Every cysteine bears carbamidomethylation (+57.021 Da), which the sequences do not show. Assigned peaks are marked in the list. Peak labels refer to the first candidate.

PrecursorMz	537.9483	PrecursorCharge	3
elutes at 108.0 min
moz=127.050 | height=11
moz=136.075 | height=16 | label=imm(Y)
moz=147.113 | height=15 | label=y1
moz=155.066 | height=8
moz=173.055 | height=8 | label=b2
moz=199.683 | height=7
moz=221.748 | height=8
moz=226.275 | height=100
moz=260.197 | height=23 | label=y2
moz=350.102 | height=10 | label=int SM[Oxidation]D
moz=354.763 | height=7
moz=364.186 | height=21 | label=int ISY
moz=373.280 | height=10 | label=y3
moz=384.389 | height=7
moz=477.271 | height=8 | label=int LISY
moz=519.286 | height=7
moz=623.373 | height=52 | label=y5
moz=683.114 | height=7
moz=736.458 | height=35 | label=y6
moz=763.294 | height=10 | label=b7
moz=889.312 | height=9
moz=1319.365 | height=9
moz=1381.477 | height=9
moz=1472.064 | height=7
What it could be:
#1 GDIQSM[Oxidation]DLISYILK, probability 0.99
Modifications: oxidation on M6
Calculated mass: 1610.8226 Da
Matched intensity: 51%
Backbone bonds with an ion: 7 of 13
Protein match: NAD(P)-binding domain-containing protein (CHLRE_02g083800v5, A0A2K3E0N9)
Position in protein: 75-88
Species: Chlamydomonas reinhardtii
Stretches of unproven order: G1-D2, I3-D7, S10-Y11

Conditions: Organisms in this study: Synechocystis sp. PCC 6803 and Chlamydomonas reinhardtii. Cleavage enzyme: trypsin. Fragmentation by HCD.